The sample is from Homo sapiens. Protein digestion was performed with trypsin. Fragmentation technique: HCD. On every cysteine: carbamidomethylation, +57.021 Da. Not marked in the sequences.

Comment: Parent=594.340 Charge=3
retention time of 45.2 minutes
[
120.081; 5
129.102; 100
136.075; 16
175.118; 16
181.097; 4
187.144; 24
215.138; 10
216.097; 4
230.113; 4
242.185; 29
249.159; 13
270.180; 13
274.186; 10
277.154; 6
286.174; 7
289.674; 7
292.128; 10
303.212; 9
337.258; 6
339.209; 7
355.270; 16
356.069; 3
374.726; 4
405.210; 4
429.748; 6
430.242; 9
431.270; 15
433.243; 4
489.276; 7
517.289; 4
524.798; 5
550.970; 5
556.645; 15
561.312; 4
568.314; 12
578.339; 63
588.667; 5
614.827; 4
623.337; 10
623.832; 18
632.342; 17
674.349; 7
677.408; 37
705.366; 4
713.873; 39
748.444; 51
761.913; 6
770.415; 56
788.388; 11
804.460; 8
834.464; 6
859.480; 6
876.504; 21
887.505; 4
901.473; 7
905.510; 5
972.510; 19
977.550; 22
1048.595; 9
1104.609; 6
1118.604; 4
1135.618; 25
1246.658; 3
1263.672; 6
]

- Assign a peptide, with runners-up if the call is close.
  LKLYQSATQAVFQKR
Reliability: 99%

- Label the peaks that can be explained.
  imm(F) 120.08
imm(Y) 136.08
y1+ 175.12
internal QS 216.10
internal TQ 230.11
b2+ 242.19
internal LY-CO 249.16
internal LY 277.15
y4++ 289.67
internal YQ 292.13
y2+ 303.21
b3-H2O+ 337.26
y5++ 339.21
b3+ 355.27
y6++ 374.73
internal LYQ 405.21
y7-NH3++ 430.24
y3+ 431.27
y8++ 489.28
b9++ 517.29
y9++ 524.80
y14+++ 556.65
y4-NH3+ 561.31
y10++ 568.31
y4+ 578.34
p-NH3+++ 588.67
y11-H2O++ 623.34
y11-NH3++ 623.83
y11++ 632.34
y5+ 677.41
y12-NH3++ 705.37
y12++ 713.87
y6+ 748.44
y13++ 770.42
b7+ 804.46
y14++ 834.46
y7-NH3+ 859.48
y7+ 876.50
b8-H2O+ 887.51
b8+ 905.51
y8+ 977.55
y9+ 1048.60
b10+ 1104.61
y10+ 1135.62
y11-NH3+ 1246.66
y11+ 1263.67